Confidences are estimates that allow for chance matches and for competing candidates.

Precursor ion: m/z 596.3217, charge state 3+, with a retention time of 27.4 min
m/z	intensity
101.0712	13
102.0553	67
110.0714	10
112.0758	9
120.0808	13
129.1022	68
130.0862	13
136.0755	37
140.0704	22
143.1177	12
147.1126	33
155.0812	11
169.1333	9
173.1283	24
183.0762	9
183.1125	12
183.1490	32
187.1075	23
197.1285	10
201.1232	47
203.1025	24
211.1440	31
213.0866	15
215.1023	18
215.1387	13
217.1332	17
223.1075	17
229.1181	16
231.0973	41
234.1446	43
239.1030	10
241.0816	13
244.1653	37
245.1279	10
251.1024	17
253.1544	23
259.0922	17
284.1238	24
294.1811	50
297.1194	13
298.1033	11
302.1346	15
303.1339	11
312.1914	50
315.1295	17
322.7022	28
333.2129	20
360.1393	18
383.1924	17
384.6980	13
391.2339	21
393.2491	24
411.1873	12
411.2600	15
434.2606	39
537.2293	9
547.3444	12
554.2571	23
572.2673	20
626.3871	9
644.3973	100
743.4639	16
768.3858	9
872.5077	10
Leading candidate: QADLSGITEEVPLTVSK
P(correct): 99%
Alternative assignments: none close
Modifications: none
Bonds covered: 10 of 16
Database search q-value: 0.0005
Residues the ladder does not order: Q1-D3, L4-G6, I7-E9
Assignments:
101.0712 a1
102.0553 E immonium
129.1022 y1-H2O
130.0862 y1-NH3
147.1126 y1
183.0762 b2-NH3
234.1446 y2
294.1811 int. PLT-H2O
297.1194 b3-H2O
298.1033 b3-NH3
312.1914 int. PLT
315.1295 b3
322.7022 y6 2+
333.2129 y3
360.1393 int. TEE
411.1873 b4-NH3
411.2600 int. VPLT
434.2606 y4
547.3444 y5
554.2571 b6-H2O
572.2673 b6
626.3871 y6-H2O
644.3973 y6
743.4639 y7
768.3858 b8-H2O
872.5077 y8

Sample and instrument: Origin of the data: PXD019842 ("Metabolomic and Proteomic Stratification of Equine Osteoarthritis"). The biological material was derived from Equus caballus. Sample conditions: material: synovial fluid; extract: ProteoMiner depleted. Enzyme: trypsin. Mass spectrometer: Q Exactive.